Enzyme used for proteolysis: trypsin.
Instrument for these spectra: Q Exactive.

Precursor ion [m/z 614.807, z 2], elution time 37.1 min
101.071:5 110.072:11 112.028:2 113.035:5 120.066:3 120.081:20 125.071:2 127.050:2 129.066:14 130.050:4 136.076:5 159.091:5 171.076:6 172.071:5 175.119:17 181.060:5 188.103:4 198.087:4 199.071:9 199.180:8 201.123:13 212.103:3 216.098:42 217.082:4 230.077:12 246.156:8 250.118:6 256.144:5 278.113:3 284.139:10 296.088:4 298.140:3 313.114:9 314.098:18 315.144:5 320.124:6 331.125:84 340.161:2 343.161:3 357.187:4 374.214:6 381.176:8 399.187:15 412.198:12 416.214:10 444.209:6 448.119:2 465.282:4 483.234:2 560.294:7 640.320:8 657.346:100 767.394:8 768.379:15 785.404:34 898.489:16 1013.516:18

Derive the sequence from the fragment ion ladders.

Precursor record: m/z 614.807 | charge 2+ | neutral mass 1227.599 Da.

y ions: C-terminus first, starting mass water plus a proton (19.018):
y1 175.119: +156.101 = R
y2 246.156: +71.037 = A
y3 374.214: +128.058 = Q
y4 560.294: +186.080 = W
y5 657.346: +97.052 = P
y6 785.404: +128.058 = Q
y7 898.489: +113.085 = L/I
y8 1013.516: +115.027 = D
Interval from the last y ion to the full peptide (MH+): 215.09 = maybe N + T, or Q + S; order not shown

b-ion ladder, read starting at the N-terminus, from a single proton (1.007):
b2 216.098: +215.091 = maybe N + T, or Q + S; order not shown
b3 331.125: +115.027 = D
b4 444.209: +113.084 = L/I

Together the steps give {215.091}DLQPWQAR, with each open stretch written as its mass. Read L as L or I.

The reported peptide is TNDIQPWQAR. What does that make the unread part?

215.091 Da is TN, whose residues add up to 215.091.
Total: 1227.600 Da calculated, 1227.599 Da from the precursor.

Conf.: 99%
Interpreted peaks:
175.119	y1
246.156	y2
374.214	y3
560.294	y4
657.346	y5
785.404	y6
898.489	y7
1013.516	y8
216.098	b2
331.125	b3
444.209	b4
357.187	y3-NH3
640.320	y5-NH3
768.379	y6-NH3
198.087	b2-H2O
199.071	b2-NH3
313.114	b3-H2O
314.098	b3-NH3
188.103	a2
416.214	a4
230.077	internal ND
256.144	internal PW-CO
284.139	internal PW
315.144	internal WQ
343.161	internal NDI
412.198	internal QPW
483.234	internal PWQA
101.071	imm(Q)
159.091	imm(W)